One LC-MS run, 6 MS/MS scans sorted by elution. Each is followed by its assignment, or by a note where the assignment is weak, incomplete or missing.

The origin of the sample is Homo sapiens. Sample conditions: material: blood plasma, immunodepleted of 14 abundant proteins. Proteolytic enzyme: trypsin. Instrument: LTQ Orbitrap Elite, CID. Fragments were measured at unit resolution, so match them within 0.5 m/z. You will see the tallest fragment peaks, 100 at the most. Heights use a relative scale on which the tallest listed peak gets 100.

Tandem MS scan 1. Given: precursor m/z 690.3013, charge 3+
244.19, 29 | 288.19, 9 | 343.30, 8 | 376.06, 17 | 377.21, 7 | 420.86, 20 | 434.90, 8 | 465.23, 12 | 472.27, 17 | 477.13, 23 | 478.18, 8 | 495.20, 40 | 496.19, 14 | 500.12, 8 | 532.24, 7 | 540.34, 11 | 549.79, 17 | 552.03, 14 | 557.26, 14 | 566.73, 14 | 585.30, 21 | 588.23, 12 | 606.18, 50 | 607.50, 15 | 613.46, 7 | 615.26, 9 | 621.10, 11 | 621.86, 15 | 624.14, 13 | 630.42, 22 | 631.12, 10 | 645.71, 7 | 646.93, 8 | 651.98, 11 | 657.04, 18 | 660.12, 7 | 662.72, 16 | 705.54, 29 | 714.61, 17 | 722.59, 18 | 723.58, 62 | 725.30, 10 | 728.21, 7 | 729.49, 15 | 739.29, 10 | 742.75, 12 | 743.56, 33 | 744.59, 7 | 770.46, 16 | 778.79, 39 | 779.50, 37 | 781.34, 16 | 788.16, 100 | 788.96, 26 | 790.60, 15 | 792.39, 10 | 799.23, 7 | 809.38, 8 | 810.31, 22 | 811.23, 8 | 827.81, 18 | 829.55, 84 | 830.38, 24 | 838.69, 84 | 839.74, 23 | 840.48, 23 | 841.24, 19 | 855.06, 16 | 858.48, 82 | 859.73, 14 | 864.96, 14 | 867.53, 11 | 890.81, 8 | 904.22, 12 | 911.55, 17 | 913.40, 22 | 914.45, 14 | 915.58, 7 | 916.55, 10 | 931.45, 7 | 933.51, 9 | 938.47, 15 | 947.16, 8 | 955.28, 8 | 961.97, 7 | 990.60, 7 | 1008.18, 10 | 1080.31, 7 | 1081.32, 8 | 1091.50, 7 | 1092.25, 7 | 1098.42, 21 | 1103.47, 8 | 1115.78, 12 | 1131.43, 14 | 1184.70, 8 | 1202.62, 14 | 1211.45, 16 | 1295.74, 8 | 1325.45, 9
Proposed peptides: no confident match

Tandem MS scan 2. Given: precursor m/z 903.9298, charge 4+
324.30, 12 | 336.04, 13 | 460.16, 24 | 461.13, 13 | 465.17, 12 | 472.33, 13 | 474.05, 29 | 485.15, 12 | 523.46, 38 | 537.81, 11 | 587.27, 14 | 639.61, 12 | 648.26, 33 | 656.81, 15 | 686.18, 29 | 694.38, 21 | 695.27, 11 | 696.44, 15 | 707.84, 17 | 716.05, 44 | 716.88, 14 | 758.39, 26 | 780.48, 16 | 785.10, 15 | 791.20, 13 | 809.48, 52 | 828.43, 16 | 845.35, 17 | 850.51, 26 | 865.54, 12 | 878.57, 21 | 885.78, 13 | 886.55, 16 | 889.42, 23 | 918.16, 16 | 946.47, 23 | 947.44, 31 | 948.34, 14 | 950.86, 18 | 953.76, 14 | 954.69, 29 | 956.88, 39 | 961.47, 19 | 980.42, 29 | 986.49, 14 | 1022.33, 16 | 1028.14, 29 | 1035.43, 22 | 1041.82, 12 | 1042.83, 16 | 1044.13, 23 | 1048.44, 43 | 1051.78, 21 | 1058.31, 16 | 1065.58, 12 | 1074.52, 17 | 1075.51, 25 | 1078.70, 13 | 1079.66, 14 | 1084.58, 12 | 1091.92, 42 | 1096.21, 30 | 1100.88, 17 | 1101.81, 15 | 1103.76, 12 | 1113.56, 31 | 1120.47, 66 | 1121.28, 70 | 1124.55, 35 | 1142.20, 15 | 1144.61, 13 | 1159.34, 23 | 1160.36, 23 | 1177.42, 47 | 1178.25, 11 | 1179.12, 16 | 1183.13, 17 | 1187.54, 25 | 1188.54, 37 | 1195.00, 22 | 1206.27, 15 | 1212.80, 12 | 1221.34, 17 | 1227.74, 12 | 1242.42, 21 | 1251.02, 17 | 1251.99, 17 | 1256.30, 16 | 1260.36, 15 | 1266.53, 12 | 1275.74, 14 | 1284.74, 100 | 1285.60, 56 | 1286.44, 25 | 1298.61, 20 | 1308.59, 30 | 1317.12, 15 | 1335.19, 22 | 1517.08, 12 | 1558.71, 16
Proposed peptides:
  DTDRFSSHVGGTLGQ(+0.98)FYQEVLWGSPAASDDGRR, toss-up, 40%
  DTDRFSSHVGGTLGQFYQ(+0.98)EVLWGSPAASDDGRR, toss-up, 40%
Too few site-determining ions to place the modification firmly.
Assigned peaks under the best match: 523.46 [b_9(2+)], 694.38 [y_13(2+) or a_6], 716.05 [b_14(2+)], 758.39 [y_7-18], 780.48 [b_15(2+) or b_21(3+)], 809.48 [b_7], 946.47 [b_8], 1084.58 [b_10-18], 1091.92 [y_19(2+)], 1113.56 [b_20(2+)], 1120.47 [y_20(2+)], 1159.34 [b_11], 1177.42 [y_21(2+)], 1227.74 [y_22(2+)], 1256.30 [y_23(2+)], 1284.74 [y_24(2+)], 1335.19 [b_24(2+)]

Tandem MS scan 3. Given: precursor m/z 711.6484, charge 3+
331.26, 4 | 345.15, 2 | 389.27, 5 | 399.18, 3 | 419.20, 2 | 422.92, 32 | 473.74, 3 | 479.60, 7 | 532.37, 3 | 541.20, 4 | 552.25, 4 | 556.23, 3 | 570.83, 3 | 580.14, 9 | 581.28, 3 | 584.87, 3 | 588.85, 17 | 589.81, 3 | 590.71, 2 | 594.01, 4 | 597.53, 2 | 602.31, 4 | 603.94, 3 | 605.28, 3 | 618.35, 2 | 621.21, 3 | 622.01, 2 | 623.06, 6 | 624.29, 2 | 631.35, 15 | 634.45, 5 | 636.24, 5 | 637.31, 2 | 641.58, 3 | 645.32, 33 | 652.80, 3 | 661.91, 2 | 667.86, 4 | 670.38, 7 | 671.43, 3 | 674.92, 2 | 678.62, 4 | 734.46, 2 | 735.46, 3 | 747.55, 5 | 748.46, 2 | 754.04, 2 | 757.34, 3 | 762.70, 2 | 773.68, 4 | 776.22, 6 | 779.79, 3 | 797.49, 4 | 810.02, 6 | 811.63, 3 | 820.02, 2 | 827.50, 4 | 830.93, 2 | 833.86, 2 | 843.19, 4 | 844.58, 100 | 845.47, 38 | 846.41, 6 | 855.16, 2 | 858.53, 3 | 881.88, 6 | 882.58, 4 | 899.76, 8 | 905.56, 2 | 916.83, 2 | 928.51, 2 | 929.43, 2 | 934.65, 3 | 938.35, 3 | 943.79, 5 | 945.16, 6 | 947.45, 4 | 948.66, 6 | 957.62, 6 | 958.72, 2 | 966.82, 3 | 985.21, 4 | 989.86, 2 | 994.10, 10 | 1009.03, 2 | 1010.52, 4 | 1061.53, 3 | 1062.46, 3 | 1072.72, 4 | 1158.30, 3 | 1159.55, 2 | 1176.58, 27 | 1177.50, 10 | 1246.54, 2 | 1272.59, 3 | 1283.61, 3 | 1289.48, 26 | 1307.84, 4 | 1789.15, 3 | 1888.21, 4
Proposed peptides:
  EC(+57.02)DTDGWT(-18.01)NDIPIC(+57.02)EVVK, toss-up, 45%
  EC(+57.02)DTDGWTND(-18.01)IPIC(+57.02)EVVK, long shot, 20%
  EC(+57.02)D(-18.01)TDGWTNDIPIC(+57.02)EVVK, long shot, 10%
  EC(+57.02)DTD(-18.01)GWTNDIPIC(+57.02)EVVK, long shot, 10%
Too few site-determining ions to place the modification firmly.
Assigned peaks under the best match: 422.92 [y_7(2+)], 580.14 [b_10-18(2+)], 588.85 [b_10(2+)], 594.01 [y_10(2+)], 621.21 [b_5], 634.45 [y_5], 645.32 [b_11(2+)], 747.55 [y_6], 748.46 [y_6 M+1], 827.50 [y_7-17], 844.58 [y_7], 845.47 [y_7 M+1], 929.43 [b_8-18], 947.45 [b_8], 957.62 [y_8], 958.72 [y_8 M+1], 994.10 [b_17(2+)], 1061.53 [b_9], 1072.72 [y_9], 1176.58 [b_10], 1177.50 [b_10 M+1], 1272.59 [b_11-17], 1289.48 [b_11]

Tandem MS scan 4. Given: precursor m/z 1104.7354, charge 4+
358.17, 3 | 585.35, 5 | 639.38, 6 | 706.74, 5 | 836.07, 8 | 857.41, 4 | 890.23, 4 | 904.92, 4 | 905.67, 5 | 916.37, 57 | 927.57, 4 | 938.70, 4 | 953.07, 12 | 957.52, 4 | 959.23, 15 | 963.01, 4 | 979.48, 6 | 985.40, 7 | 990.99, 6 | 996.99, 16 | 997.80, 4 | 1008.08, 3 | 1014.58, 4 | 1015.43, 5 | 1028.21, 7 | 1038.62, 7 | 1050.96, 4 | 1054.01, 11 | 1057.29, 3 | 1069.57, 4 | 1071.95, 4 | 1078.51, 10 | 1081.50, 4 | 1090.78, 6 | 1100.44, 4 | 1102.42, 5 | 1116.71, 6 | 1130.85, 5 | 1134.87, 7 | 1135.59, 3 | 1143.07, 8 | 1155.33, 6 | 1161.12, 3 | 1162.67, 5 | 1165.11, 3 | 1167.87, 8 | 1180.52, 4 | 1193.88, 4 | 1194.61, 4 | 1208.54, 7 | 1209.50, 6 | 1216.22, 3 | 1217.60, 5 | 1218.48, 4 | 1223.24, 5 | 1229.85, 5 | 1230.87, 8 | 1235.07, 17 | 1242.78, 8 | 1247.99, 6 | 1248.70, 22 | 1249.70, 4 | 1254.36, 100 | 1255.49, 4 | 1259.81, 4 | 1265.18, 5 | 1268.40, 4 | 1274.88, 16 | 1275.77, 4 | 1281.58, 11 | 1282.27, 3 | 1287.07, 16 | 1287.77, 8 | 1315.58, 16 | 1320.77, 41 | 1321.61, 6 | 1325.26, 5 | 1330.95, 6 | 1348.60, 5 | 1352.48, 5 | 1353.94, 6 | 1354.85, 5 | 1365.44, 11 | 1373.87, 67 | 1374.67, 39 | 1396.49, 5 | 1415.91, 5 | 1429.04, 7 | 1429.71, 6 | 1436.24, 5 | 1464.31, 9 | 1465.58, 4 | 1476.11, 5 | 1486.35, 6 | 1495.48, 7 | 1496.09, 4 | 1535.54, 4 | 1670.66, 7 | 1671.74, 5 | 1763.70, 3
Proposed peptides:
  EEVVTVGN(+0.98)SVNEGLNQPTDDSC(+57.02)FDPYTVSHYAVGDEWER, long shot, 35%
  EEVVTVGNSVN(+0.98)EGLNQPTDDSC(+57.02)FDPYTVSHYAVGDEWER, long shot, 30%
  EEVVTVGNSVNEGLN(+0.98)QPTDDSC(+57.02)FDPYTVSHYAVGDEWER, long shot, 10%
Too few site-determining ions to place the modification firmly.
Assigned peaks under the best match: 358.17 [b_3], 639.38 [b_6-18], 916.37 [b_9 or y_23(3+)], 953.07 [y_24-18(3+) or y_24-17(3+)], 959.23 [y_24(3+)], 996.99 [y_25(3+)], 1015.43 [b_10], 1167.87 [y_30(3+)], 1235.07 [y_32(3+)], 1274.88 [y_21(2+)], 1287.07 [y_34(3+)], 1315.58 [b_13], 1320.77 [y_35(3+)], 1325.26 [y_22(2+)], 1348.60 [y_11], 1373.87 [y_23(2+)], 1670.66 [b_16], 1671.74 [b_16 M+1]

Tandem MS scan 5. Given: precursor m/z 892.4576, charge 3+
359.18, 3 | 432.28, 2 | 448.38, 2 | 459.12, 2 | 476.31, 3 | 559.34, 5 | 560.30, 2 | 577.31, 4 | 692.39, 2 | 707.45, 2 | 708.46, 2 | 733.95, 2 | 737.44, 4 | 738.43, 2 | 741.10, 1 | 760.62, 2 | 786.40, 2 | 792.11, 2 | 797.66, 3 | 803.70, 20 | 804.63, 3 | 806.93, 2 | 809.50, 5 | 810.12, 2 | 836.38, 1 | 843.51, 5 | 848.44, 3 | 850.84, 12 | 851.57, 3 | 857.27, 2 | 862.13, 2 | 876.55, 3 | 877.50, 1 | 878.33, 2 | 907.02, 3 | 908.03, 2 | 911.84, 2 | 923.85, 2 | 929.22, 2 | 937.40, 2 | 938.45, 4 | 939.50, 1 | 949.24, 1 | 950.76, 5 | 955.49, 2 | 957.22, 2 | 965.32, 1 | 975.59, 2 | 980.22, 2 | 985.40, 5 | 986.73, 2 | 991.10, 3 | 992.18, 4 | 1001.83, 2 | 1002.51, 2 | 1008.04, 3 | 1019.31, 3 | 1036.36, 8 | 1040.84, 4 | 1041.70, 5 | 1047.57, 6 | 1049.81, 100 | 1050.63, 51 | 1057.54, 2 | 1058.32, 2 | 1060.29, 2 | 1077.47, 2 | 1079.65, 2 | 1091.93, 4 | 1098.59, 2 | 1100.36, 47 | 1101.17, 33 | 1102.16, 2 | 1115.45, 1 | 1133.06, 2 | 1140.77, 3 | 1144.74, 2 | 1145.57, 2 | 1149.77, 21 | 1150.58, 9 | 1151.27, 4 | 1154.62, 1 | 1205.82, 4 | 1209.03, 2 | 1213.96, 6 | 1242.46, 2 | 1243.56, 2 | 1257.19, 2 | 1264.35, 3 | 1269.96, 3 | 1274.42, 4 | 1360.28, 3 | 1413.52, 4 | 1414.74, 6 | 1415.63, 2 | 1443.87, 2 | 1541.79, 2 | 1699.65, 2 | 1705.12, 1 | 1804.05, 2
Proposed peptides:
  FTQVTPTSLSAQ(-17.03)WTPPNVQLTGYR, long shot, 30%
  FTQVTPTSLSAQWTPPN(-17.03)VQLTGYR, long shot, 10%
Too few site-determining ions to place the modification firmly.
Assigned peaks under the best match: 359.18 [b_3-18], 476.31 [b_4], 559.34 [b_5-18], 577.31 [b_5], 737.44 [y_6], 738.43 [y_6 M+1], 850.84 [y_15(2+)], 1047.57 [y_9], 1049.81 [y_19(2+)], 1100.36 [y_20(2+)], 1149.77 [y_21(2+)], 1414.74 [y_12-17], 1415.63 [y_12-17 M+1]

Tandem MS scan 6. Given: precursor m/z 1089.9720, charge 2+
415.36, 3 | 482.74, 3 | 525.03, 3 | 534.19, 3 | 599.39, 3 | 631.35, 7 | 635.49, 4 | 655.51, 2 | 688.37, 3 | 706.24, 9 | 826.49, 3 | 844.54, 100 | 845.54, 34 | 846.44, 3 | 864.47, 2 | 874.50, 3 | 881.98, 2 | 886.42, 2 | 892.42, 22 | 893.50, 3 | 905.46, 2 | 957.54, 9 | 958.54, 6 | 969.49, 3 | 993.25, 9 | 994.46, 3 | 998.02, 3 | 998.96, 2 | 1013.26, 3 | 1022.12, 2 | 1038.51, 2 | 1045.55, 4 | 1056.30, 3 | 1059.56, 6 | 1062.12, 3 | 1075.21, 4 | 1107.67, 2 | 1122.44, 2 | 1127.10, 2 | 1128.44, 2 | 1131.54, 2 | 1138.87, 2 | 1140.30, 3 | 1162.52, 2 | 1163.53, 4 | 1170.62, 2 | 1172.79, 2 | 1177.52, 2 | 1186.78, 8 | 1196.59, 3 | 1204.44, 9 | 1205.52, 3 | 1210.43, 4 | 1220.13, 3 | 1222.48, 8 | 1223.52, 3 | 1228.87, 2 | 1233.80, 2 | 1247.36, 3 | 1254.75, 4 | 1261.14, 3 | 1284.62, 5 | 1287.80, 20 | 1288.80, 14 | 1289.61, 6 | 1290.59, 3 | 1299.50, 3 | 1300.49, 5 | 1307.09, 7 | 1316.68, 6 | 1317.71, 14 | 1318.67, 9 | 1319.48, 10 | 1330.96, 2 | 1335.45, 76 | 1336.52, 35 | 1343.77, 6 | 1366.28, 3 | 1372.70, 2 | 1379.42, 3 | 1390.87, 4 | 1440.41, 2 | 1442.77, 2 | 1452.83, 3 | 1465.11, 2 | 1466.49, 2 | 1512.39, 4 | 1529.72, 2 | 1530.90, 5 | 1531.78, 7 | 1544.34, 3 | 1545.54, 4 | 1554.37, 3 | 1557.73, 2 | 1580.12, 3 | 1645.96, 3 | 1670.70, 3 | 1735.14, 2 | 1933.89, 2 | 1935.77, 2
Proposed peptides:
  (+27.99)-EC(+57.02)DTDGWTNDIPIC(+57.02)EVVK, very likely, 90%
Assigned peaks: 534.19 [b_4], 631.35 [b_5-18], 688.37 [b_6-18], 706.24 [b_6], 826.49 [y_7-18], 844.54 [y_7], 845.54 [y_7 M+1], 864.47 [a_7], 892.42 [b_7], 893.50 [b_7 M+1], 957.54 [y_8], 958.54 [y_8 M+1], 993.25 [b_8], 1186.78 [y_10], 1204.44 [b_10-18], 1222.48 [b_10], 1223.52 [b_10 M+1], 1287.80 [y_11], 1288.80 [y_11 M+1], 1317.71 [b_11-18], 1318.67 [b_11-18 M+1], 1335.45 [b_11], 1336.52 [b_11 M+1], 1530.90 [y_13], 1545.54 [b_13], 1645.96 [y_14], 1933.89 [b_16]